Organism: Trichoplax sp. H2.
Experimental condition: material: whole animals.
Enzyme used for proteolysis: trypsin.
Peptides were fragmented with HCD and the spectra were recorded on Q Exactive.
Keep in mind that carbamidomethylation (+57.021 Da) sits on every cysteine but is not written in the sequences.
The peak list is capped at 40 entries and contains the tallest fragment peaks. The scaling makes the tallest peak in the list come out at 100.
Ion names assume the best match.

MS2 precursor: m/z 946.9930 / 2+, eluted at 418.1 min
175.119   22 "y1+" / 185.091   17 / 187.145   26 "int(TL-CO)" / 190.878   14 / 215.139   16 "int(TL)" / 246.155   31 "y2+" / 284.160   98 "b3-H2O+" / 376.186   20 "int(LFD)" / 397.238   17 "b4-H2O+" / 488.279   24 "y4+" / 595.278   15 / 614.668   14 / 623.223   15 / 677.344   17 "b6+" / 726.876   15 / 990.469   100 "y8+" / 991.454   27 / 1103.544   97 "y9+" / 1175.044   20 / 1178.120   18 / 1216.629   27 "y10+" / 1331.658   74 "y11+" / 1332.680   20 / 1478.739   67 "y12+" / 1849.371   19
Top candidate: VTTLFDLINQMEEIAR
Estimated confidence: firm, 99%
Modified residues: none; Calculated monoisotopic mass: 1891.9713 Da; Precursor mass error: +0.1 ppm; Explained intensity: 77%; Cleavages seen: 8 of 15; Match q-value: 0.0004; Protein match: Uncharacterized protein (TRIADDRAFT_25995, B3RY95); Observed mass: 1891.971 Da; Residues whose order the peaks leave open: V1-L4, N9-E12, E13-I14